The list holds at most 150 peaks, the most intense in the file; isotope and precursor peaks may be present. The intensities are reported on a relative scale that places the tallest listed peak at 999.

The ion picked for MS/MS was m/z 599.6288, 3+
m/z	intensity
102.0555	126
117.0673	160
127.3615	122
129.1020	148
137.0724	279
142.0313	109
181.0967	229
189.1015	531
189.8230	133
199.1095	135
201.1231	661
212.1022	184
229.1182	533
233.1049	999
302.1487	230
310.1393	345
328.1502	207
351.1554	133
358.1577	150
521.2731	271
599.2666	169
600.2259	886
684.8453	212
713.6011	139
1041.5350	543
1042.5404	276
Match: VEEAPTEPGTIIHM[Oxidation]EK, very likely
Mods: oxidation on M14
Elemental formula: C77H125N19O28S
Bond coverage: 5 of 15
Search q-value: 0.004
Organism: Physcomitrium patens
Measured neutral mass: 1795.865 Da
Matched peaks: 212.1022 -> y3++; 1041.5350 -> y9; 521.2731 -> y9++; 684.8453 -> y12++; 229.1182 -> b2; 358.1577 -> b3; 129.1020 -> y1-H2O; 201.1231 -> a2; 310.1393 -> internal PTE-H2O; 328.1502 -> internal PTE; 102.0555 -> E immonium; 1042.5404 -> y9 M+1

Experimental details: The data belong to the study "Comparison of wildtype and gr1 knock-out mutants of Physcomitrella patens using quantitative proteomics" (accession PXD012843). Organism: Physcomitrium patens. Conditions of this sample: material: protonema; treatment: high light; time: 1 h; mixed genotypes: wild type background (plastid roGFP2 sensor line) and gr1 knockout. Digestion was done with trypsin. Measured on Q Exactive (HCD).